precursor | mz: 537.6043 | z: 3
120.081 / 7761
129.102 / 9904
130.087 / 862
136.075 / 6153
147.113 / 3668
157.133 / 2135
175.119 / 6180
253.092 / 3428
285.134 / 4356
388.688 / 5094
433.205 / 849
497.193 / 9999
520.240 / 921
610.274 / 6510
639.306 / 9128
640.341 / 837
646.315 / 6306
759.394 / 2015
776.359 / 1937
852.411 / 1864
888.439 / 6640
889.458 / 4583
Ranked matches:
* HMNNILEINVEER (99%)
Elemental formula: C67H111N21O23S; Precursor mass error: +1.8 ppm; Bond coverage: 7 of 12; Protein: D-2-hydroxyglutarate dehydrogenase (ydiJ, Q88EH0); Location: 105-117; Organism: Pseudomonas putida; Precursor neutral mass: 1609.791 Da
Matched peaks:
175.119  y1
433.205  y3
646.315  y5
759.394  y6
888.439  y7
497.193  b4
610.274  b5
852.411  b7

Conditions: The sample material stems from Pseudomonas putida KT2440. Recorded for this sample: strain: PaW85 (KT2440 isogenic); material: whole cells; genotype: truA deletion; medium: M9 glucose + casamino acids; time: mid-log phase. Protease: trypsin. Mass spectrometer: LTQ Orbitrap XL.